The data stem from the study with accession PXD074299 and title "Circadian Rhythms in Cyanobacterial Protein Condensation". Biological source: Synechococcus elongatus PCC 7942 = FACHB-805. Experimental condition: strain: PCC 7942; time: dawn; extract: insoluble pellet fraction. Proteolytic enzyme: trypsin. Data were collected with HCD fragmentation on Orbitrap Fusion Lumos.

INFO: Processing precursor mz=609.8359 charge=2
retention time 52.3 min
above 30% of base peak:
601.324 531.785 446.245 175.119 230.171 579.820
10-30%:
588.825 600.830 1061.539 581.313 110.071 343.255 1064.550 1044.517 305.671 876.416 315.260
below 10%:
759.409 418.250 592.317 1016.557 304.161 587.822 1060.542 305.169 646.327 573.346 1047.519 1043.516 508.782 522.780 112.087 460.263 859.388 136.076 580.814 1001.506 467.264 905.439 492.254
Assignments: 175.119 = y1 +R | 304.161 = y2 +E | 460.263 = y3 +R | 646.327 = y5 +GE | 876.416 = y7 +TE | 343.255 = b1 +[TMT6plex]-I | 573.346 = b3 +TE | 759.409 = b5 +GE | 522.780 = b7²⁺ +RE | 859.388 = y7-NH3 | 315.260 = a1 | 600.830 = p-H2O²⁺ | 601.324 = p-NH3²⁺ | 112.087 = R-NH3 immonium | 230.171 = intact tag
Best match: [TMT6plex]-ITEGERER (prob. 0.99)
Mods: a TMT 6/10/11-plex tag on the N-terminus | Formula: C47[13C]4H88N15[15N]O18 | Calculated mass: 1217.6567 Da | Precursor mass error: +0.4 ppm | Intensity explained: 46% | Backbone bonds with an ion: 5 of 7 | Source protein: 1,4-alpha-glucan branching enzyme GlgB (glgB, P16954) | Protein positions: 95-102 | Protein's organism: Synechococcus elongatus | Neutral mass: 1217.657 Da | Residues whose order the peaks leave open: T2-E3, G4-E5